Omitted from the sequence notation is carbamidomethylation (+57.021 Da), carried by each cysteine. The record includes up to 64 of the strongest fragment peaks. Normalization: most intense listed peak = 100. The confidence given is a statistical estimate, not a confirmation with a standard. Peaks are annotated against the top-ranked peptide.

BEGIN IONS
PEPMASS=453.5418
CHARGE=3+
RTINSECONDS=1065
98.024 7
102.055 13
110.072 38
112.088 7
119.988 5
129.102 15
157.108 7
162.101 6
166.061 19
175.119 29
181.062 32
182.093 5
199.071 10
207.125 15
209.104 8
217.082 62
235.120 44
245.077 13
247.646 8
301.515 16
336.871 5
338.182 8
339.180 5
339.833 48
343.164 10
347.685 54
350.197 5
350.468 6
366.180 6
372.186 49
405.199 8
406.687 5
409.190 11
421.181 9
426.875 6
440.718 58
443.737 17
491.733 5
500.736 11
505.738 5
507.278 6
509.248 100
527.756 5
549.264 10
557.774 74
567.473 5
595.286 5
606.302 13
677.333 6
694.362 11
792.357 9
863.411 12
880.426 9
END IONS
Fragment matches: 102.06 -> immonium E, 110.07 -> immonium H, 112.09 -> immonium R-NH3, 157.11 -> y1-H2O, 175.12 -> y1, 207.13 -> int. PH-CO, 209.10 -> int. HA, 217.08 -> a2, 235.12 -> int. PH, 245.08 -> b2, 247.65 -> y3^2, 338.18 -> y2, 339.83 -> y8^3, 347.69 -> y5^2, 372.19 -> y9^3, 405.20 -> y6^2, 421.18 -> int. PHAD, 440.72 -> y7^2, 500.74 -> y8-NH3^2, 509.25 -> y8^2, 549.26 -> y9-NH3^2, 557.77 -> y9^2, 606.30 -> y4-NH3, 677.33 -> y5-NH3, 694.36 -> y5, 792.36 -> y6-NH3, 880.43 -> y7
Sequence: DEPHADAERYR
Conf.: 99%
Mods: none; Chemical formula: C56H83N19O21; Error: +1.8 ppm; Bonds covered: 8 of 10; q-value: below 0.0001; From protein: Pup--protein ligase (pafA, A0ABY6I4L8); Species: Streptomyces peucetius; Precursor neutral mass: 1357.604 Da; Residues the ladder does not order: D1-E2, A7-E8

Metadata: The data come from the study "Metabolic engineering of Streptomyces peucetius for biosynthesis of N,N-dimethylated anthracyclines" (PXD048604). Source species: Streptomyces peucetius subsp. caesius. Protein digestion was performed with trypsin. The fragmentation method was HCD, and the measurements were made on Q Exactive HF.